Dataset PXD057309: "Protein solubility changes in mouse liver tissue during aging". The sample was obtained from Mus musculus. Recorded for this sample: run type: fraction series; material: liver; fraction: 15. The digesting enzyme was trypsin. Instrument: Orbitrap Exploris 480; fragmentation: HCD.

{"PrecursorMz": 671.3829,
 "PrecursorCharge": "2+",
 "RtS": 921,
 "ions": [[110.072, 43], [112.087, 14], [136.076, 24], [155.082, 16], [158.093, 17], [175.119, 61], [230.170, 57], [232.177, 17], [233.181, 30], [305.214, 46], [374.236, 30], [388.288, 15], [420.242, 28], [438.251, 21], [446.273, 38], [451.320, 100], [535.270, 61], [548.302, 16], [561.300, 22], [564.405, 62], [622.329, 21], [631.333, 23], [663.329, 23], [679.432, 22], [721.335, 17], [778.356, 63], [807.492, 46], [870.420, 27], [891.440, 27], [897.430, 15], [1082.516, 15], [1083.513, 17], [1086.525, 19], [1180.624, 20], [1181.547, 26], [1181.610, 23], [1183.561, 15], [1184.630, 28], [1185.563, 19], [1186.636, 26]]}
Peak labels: 451.32 y1 | 564.41 y2 | 679.43 y3 | 420.24 b1 | 548.30 b3 | 663.33 b4 | 778.36 b5 | 891.44 b6 | 305.21 cleaved tag
Top hit: (+304.21)-DGADDLK(+304.21) (secure, 98%)
Calculated monoisotopic mass: 1340.7433 Da | Mass error: +5.9 ppm | Matched intensity: 32% | Backbone bonds with an ion: 5 of 6 | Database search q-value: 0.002 | Organism: Mus musculus | Neutral mass: 1340.751 Da | Residues the ladder does not order: G2-A3